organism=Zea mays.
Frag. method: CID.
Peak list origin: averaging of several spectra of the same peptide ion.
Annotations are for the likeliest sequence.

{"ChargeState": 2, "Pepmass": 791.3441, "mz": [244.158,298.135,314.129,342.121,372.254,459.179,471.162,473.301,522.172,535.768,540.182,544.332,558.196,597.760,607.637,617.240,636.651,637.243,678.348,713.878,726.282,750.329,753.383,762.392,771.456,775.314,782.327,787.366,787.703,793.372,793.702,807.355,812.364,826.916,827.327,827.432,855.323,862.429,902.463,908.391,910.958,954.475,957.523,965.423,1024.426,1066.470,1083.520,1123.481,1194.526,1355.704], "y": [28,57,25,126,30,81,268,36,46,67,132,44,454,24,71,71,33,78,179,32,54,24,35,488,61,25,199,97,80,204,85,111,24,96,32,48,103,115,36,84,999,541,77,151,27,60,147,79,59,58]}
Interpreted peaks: [(637.243, "y5+"), (750.329, "y6+ +L"), (807.355, "y7+ +G"), (908.391, "y8+ +T"), (965.423, "y9+ +G"), (1066.470, "y10+ +T"), (1123.481, "y11+ +G"), (1194.526, "y12+ +A"), (597.760, "y12++"), (459.179, "b6+"), (617.240, "b8+ +GT"), (775.314, "b10+ +GT"), (782.327, "precursor-H2O++")]
Proposed peptide: SGGADAGTGTGLEDSMR, 0.99
Modified residues: none | Molecular formula: C60H100N20O28S | Residues the ladder does not order: S1-D5, E13-R17